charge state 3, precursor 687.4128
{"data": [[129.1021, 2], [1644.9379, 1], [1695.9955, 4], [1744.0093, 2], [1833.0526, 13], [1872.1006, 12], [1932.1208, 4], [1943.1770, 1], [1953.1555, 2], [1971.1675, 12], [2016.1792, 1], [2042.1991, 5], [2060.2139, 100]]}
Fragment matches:
mz,ion
1695.9955,y17
1833.0526,y18
1932.1208,y19
1744.0093,b17
1872.1006,b18
1971.1675,b19
1953.1555,b19-18
1943.1770,a19
2060.2139,p
Candidates:
#1 KVHGSLARAGKVRGQTPKVA (90%)
Elemental formula: C89H158N32O24 | Calculated mass: 2059.2127 Da | Share of listed intensity explained: 94% | Cleavages seen: 6 of 19 | Precursor neutral mass: 2059.217 Da | Stretches of unproven order: G4-P17

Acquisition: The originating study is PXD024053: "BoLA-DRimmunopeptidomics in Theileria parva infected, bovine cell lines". The sample material stems from Bos taurus. Immunopeptidomics of Theileria parva-infected bovine lymphocyte cell lines with defined BoLA genotypes, to identify parasite peptides presented by BoLA-I and BoLA-DR as candidate T-cell antigens. These runs hold BoLA-DR (ILA-21) eluted peptides from individual cell lines, split into pooled odd and even HPLC fractions. Peptides analyzed as is, no protease digest.